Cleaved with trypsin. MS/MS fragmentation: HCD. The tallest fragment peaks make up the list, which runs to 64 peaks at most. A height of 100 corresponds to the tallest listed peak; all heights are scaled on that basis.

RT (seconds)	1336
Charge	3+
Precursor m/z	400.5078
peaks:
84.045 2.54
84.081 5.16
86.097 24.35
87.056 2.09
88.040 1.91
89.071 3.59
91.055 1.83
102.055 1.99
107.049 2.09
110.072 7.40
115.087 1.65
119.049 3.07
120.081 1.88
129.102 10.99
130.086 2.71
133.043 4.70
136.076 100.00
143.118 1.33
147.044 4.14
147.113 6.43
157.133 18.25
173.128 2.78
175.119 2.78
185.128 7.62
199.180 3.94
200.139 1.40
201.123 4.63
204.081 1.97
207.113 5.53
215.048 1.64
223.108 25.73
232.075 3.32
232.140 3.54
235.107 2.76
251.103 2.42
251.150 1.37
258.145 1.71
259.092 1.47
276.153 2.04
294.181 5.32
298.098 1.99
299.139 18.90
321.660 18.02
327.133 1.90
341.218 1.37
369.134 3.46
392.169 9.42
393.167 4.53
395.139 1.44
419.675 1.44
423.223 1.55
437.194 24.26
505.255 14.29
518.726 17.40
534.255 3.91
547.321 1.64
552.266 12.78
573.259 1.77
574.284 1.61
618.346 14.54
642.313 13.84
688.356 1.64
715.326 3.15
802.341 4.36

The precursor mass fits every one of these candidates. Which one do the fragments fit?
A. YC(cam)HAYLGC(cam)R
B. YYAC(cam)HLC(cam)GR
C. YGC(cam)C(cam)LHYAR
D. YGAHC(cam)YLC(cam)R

YYAC(cam)HLC(cam)GR, option B. Matched fragment ions of the b and y series: 4 for A, 10 for B, 2 for C and 2 for D.

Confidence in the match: very strong
Interpreted peaks: immonium Y at 136.08; immonium L/I at 86.10; y7(2+) at 437.19; a2 at 299.14; y5(2+) at 321.66; y8(2+) at 518.73; y4 at 505.26; y5 at 642.31; y3 at 392.17; immonium H at 110.07; internal YA-28 at 207.11; immonium C(cam) at 133.04; y6-17(2+) at 393.17; y6 at 802.34; y2 at 232.14; internal AC(cam)H at 369.13; internal AC(cam) at 232.08; y1 at 175.12; internal YA at 235.11; internal C(cam)H at 298.10; internal AC(cam)-28 at 204.08; b2 at 327.13; internal YAC(cam) at 395.14; internal HL at 251.15